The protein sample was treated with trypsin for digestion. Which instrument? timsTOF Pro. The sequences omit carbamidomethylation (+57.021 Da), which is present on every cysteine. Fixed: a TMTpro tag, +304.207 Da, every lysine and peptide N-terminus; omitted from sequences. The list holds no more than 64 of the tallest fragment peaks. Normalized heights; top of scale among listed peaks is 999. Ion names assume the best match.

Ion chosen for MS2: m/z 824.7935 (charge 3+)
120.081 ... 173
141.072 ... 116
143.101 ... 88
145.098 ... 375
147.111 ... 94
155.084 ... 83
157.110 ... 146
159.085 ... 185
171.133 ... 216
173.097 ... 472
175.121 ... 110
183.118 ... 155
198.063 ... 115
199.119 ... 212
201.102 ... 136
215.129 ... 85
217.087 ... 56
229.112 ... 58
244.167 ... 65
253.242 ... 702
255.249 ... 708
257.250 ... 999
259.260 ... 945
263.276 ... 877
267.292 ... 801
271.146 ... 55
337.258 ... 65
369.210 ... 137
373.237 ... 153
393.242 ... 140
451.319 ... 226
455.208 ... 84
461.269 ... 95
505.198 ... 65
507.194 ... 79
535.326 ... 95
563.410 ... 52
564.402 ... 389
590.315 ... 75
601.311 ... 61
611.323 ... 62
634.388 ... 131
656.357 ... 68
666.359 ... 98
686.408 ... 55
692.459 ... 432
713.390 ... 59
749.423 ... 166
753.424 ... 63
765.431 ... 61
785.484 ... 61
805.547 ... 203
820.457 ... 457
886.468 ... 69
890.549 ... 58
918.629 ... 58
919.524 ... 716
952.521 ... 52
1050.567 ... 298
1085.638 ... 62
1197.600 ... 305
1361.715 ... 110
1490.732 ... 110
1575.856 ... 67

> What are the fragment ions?
451.319: y1, 505.198: M[+15.9949]LDE internal, 507.194: MM[+15.9949]LD internal, 535.326: b2, 564.402: y2, 634.388: b3, 692.459: y3, 749.423: b4, 805.547: y4, 820.457: b5, 918.629: y5, 919.524: b6, 1050.567: b7, 1197.600: b8, 1361.715: b10-64

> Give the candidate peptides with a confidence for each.
MVVDAVMM[+15.9949]LDELLQLK, very high, 98%

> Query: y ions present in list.
y1, y2, y3, y4 and y5.

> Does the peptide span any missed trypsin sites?
It has none.